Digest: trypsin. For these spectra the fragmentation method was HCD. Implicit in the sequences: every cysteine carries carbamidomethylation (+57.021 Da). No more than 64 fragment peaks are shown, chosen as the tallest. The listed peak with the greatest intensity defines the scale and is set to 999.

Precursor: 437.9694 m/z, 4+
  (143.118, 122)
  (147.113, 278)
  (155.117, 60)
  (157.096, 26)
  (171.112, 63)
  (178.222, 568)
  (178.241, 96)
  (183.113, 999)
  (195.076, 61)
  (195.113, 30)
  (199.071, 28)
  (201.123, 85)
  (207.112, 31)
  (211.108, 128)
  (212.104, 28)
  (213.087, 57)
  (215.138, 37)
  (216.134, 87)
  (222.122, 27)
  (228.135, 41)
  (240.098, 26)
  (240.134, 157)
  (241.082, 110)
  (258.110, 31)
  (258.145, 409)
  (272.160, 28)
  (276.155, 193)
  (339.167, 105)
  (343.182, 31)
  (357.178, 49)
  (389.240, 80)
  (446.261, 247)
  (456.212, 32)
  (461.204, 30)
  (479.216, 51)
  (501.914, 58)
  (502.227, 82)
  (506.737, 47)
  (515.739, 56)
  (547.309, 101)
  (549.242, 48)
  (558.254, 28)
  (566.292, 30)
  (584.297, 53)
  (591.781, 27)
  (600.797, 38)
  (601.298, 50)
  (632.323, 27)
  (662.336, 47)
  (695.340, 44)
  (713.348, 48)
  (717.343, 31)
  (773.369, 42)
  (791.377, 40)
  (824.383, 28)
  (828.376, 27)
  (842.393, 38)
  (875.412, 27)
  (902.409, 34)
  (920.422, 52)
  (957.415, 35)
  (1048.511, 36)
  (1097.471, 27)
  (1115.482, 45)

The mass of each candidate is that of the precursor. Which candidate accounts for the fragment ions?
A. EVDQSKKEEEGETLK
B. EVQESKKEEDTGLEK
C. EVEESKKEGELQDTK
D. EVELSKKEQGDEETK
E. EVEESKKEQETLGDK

Pick B, EVQESKKEEDTGLEK.

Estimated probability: 99%
Identified fragments: y1 +K (147.113); y2 +E (276.155); y3 +L (389.240); y4 +G (446.261); y5 +T (547.309); y6 +D (662.336); y7 +E (791.377); y8 +E (920.422); y9 +K (1048.511); y11 2+ +SK (632.323); b3 +EVQ (357.178); y2-H2O (258.145); y7-H2O (773.369); y8-H2O (902.409); b2-H2O (211.108); b3-H2O (339.167); a2 (201.123); TGL internal (272.160)